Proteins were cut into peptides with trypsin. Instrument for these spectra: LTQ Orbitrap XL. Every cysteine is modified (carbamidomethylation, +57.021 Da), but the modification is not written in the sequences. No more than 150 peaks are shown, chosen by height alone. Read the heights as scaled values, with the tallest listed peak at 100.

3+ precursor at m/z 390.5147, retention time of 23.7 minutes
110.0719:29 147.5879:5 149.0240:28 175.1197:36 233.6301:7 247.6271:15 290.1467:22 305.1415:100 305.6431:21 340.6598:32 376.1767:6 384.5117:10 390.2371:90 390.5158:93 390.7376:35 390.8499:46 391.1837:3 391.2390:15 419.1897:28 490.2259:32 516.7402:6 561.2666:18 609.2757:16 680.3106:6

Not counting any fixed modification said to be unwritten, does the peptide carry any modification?
No, none to report.

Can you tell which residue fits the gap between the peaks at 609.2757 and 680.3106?
Delta = 71.0349; match: alanine (A) (residue mass 71.0371).

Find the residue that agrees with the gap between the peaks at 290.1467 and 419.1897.
A gap of 129.0430 fits glutamate (E), residue mass 129.0426.

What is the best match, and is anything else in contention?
{"HRAEDAAEDR": "99%"}

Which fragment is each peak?
m/z 175.1197: y1 +R
m/z 290.1467: y2 +D
m/z 419.1897: y3 +E
m/z 490.2259: y4 +A
m/z 561.2666: y5 +A
m/z 516.7402: y9++
m/z 147.5879: b2++ +HR
m/z 247.6271: b4++ +AE
m/z 609.2757: b5 +D
m/z 305.1415: b5++
m/z 680.3106: b6 +A
m/z 340.6598: b6++
m/z 376.1767: b7++ +A
m/z 384.5117: prec-H2O+++
m/z 390.5158: prec+++
m/z 110.0719: H immonium
m/z 305.6431: b5++ M+1
m/z 390.8499: prec+++ M+1
m/z 391.1837: prec+++ M+2

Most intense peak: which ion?
Peak m/z 305.1415 -> b5++: the first 5 residues (HRAED), charge 2+.

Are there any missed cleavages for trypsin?
1 in total, after R2.

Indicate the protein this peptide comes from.
ATP-dependent protease ATPase subunit HslU (hslU, Q88D27), residues 120 to 129.